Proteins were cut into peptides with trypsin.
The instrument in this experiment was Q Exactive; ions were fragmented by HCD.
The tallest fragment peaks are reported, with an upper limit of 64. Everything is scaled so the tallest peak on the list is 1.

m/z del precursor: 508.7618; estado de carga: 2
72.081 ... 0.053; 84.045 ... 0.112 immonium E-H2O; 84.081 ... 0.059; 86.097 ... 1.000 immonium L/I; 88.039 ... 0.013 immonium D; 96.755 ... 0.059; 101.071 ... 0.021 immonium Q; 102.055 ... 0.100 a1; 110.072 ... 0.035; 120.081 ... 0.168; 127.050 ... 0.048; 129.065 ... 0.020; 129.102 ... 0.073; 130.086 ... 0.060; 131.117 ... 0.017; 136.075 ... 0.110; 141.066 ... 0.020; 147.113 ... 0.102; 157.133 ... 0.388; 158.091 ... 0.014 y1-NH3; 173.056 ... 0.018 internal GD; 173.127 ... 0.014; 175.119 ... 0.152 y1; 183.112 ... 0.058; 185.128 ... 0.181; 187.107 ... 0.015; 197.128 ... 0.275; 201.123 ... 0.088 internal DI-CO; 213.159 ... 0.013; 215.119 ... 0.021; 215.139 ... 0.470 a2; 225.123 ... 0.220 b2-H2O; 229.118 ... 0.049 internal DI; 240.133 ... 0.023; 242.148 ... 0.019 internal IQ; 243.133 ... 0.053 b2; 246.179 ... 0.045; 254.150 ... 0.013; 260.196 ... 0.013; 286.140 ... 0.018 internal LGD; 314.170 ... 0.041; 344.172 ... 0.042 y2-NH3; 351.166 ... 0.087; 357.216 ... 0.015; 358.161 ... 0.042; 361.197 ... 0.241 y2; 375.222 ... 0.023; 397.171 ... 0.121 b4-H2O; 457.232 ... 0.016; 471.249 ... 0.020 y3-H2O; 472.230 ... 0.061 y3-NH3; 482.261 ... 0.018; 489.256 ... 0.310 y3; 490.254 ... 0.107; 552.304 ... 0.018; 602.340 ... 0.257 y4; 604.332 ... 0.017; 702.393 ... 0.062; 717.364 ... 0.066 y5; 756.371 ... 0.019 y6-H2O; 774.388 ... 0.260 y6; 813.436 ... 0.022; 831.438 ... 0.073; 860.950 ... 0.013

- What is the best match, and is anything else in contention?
  ELGDIQWR
Estimated confidence: 99%

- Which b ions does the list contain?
  b2.

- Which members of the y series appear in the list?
  y1, y2, y3, y4, y5 and y6.

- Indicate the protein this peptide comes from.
  MAM domain-containing protein (TRIADDRAFT_64188, B3S5U0, Trichoplax adhaerens), residues 1903 to 1910.

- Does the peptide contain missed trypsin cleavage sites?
  Missed cleavages: none.